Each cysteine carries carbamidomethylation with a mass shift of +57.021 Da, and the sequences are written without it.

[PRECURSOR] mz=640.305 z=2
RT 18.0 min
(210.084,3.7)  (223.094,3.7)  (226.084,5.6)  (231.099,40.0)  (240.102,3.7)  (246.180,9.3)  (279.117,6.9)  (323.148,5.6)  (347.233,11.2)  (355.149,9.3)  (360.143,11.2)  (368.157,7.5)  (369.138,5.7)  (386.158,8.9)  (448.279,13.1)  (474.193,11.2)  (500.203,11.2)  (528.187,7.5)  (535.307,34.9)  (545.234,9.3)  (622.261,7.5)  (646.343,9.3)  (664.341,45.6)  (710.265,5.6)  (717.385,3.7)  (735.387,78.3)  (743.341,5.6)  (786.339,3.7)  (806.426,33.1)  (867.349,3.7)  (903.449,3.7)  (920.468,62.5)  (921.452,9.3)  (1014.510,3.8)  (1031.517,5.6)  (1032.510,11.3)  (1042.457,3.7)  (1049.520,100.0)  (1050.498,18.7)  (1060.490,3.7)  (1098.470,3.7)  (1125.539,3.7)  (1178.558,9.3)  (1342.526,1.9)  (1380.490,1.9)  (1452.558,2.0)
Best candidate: TEENAAESTTVK (confidence 99%)
Modified residues: none
Backbone bonds with an ion: 10 of 11
Precursor neutral mass: 1278.595 Da
Peaks accounted for: b2 at 231.099 | y2 at 246.180 | y3 at 347.233 | b3 at 360.143 | y4 at 448.279 | b5-17 at 528.187 | y5 at 535.307 | y6-18 at 646.343 | y6 at 664.341 | y7-18 at 717.385 | y7 at 735.387 | y8 at 806.426 | y9-17 at 903.449 | y9 at 920.468 | y10-18 at 1031.517 | y10 at 1049.520 | y11 at 1178.558

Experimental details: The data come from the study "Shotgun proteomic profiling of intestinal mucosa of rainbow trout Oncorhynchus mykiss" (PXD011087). Material from Oncorhynchus mykiss was analysed. Sample conditions: material: posterior intestinal mucosa; treatment: Yersinia ruckeri biotype 1 (CSF007-82) bath exposure; time: 3 days post exposure; extract: FASP tryptic digest. The peptides come from proteins digested with trypsin. Tandem mass spectra were obtained on TripleTOF 5600.